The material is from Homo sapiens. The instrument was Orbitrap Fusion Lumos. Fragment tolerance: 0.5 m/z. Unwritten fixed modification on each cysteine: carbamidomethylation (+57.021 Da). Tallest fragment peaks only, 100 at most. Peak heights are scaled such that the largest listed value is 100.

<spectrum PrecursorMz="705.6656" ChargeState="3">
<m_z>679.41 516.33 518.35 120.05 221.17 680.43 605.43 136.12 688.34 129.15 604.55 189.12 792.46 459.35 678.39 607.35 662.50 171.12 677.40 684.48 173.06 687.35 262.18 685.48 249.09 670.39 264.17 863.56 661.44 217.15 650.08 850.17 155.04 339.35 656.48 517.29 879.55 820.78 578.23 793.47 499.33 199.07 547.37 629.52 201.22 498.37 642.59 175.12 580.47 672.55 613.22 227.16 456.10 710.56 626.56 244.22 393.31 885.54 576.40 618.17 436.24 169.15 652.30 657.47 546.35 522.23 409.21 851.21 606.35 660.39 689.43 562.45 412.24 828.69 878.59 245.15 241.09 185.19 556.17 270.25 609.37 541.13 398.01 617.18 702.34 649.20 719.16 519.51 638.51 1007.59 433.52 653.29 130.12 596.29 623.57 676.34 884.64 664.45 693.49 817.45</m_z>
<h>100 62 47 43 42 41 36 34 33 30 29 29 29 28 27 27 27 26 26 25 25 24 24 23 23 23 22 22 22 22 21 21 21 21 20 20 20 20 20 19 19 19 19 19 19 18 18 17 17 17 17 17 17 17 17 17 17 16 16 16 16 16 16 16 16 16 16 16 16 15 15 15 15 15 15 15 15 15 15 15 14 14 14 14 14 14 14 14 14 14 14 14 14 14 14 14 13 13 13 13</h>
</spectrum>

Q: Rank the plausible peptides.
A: {"TFLRPS[Phospho]PEDEAIYGPNTK": "almost certain"}

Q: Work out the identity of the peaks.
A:
- imm F, 120.05
- y1-H2O, 129.15
- imm Y, 136.12
- a2, 221.17
- b2, 249.09
- y4, 459.35
- y5-NH3, 499.33
- y5, 516.33
- y5 13C, 517.29
- b4, 518.35
- b4 13C, 519.51
- b9²⁺, 562.45
- b11²⁺, 662.50
- y6, 679.41
- y6 13C, 680.43
- b12²⁺, 719.16
- y7, 792.46
- y8, 863.56
- b7, 879.55
- y17²⁺, 1007.59

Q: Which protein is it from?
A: Tight junction protein 2 (TJP2, Q9UDY2), residues 494 to 511.

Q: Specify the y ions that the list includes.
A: y4, y5, y6, y7, y8 and y17.

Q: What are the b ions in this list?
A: b2, b4, b7, b9, b11 and b12.